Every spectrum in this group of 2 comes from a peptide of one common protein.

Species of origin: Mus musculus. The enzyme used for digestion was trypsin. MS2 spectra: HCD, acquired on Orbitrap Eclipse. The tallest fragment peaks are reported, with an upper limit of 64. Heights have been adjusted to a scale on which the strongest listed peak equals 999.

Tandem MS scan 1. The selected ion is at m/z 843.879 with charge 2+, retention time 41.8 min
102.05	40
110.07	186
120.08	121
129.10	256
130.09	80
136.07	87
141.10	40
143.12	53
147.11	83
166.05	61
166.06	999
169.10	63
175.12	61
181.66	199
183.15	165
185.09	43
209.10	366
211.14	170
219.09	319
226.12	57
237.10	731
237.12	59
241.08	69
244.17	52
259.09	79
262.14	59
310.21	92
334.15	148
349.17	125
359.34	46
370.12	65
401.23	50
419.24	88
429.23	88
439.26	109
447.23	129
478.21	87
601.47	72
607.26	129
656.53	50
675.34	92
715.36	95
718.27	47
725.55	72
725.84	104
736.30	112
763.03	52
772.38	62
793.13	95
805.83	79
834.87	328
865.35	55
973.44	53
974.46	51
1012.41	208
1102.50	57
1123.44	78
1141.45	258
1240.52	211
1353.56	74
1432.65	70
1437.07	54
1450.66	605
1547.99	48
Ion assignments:
102.05: imm(E)
110.07: imm(H)
120.08: imm(F)
129.10: y(1)-H2O
130.09: y(1)-NH3
141.10: int AP-CO
147.11: y(1)
166.06: b(1)
169.10: int AP
183.15: int PL-CO
209.10: a(2)
211.14: int PL
219.09: b(2)-H2O
237.10: b(2)
241.08: int EE-H2O
259.09: int EE
262.14: y(2)
310.21: int PLV
334.15: b(3)
349.17: y(3)
419.24: a(4)
429.23: b(4)-H2O
439.26: int PLVE
447.23: b(4)
478.21: y(4)
607.26: y(5)
675.34: b(6)
715.36: int PLVEFE
725.84: y(12) 2+
736.30: y(6)
834.87: p-H2O 2+
865.35: y(7)
1012.41: y(8)
1123.44: y(9)-H2O
1141.45: y(9)
1240.52: y(10)
1432.65: y(12)-H2O
1450.66: y(12)
Interpretation: [+27.9949]-HAPLVEFEEEESDK (prob. 90%)

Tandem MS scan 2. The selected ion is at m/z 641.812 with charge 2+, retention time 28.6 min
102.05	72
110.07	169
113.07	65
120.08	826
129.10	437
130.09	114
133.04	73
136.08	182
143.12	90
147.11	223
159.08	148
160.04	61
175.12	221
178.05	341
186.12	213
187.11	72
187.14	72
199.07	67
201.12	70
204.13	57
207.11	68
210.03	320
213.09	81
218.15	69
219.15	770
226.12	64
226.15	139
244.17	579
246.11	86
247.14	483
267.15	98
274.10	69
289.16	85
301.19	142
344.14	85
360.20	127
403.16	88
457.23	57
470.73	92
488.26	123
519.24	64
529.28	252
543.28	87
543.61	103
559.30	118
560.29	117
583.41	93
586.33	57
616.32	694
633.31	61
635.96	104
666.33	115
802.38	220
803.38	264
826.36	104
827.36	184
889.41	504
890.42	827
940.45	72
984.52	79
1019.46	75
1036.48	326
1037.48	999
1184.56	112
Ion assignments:
120.08: imm(F)
175.12: y(1)
219.15: a(2)
247.14: b(2)
289.16: y(2)
360.20: y(3)
488.26: y(4)
559.30: y(5)
616.32: y(6)
802.38: y(7)
889.41: y(8)
1036.48: y(9)
Interpretation: VFFSE[+57.0215]GAQANR (prob. 90%)

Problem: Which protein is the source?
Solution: Methylcrotonoyl-CoA carboxylase subunit alpha, mitochondrial (Mccc1, Q99MR8).

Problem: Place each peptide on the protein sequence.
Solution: VFFSEGAQANR (693-703), HAPLVEFEEEESDK (704-717).

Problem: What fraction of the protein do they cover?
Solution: A total of 25 of 717 residues (3%).